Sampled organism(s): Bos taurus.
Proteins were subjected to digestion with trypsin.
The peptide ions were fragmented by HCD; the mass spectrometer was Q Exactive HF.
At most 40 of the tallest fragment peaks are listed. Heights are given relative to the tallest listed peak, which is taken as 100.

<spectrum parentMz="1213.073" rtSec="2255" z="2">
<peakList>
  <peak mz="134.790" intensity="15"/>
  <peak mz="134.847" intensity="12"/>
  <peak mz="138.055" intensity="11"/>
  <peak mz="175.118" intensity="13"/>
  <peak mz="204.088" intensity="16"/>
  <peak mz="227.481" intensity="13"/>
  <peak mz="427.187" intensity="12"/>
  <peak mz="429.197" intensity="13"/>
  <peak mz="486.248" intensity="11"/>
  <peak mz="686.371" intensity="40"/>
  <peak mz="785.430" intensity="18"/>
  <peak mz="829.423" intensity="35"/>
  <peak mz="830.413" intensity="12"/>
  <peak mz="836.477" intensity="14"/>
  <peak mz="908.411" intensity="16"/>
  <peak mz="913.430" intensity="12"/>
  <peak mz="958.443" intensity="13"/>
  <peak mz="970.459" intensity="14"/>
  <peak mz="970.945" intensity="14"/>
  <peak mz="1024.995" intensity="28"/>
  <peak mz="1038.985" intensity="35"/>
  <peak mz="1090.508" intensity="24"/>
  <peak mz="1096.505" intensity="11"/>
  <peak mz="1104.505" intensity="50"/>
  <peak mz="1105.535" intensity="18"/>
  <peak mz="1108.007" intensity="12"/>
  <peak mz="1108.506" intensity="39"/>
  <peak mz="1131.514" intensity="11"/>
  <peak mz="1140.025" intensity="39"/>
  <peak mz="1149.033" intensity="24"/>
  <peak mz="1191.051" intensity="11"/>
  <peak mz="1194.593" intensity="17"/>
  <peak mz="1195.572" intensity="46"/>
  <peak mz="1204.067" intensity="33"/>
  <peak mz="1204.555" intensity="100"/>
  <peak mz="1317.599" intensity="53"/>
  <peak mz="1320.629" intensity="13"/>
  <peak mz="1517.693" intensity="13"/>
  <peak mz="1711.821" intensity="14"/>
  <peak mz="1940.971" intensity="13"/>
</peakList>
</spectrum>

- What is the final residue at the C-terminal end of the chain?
  K (lysine).

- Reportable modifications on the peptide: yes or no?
  Nope.

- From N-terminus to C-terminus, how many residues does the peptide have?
  21 residues in total.

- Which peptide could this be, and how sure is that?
  LRFPAEDEFPDLSGHNNHMAK
Confidence: 99%

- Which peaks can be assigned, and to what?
  486.248 y4, 908.411 y8, 1320.629 y12, 829.423 b7, 1105.535 b9, 1317.599 b11, 1711.821 b15, 913.430 b16(2+), 970.459 b17(2+), 1038.985 b18(2+), 1104.505 b19(2+), 1140.025 b20(2+), 1090.508 y10-18, 1131.514 b20-17(2+), 1204.067 precursor-18(2+), 1204.555 precursor-17(2+)

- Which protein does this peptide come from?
  Creatine kinase B-type (CKB, Q5EA61), residues 12 to 32.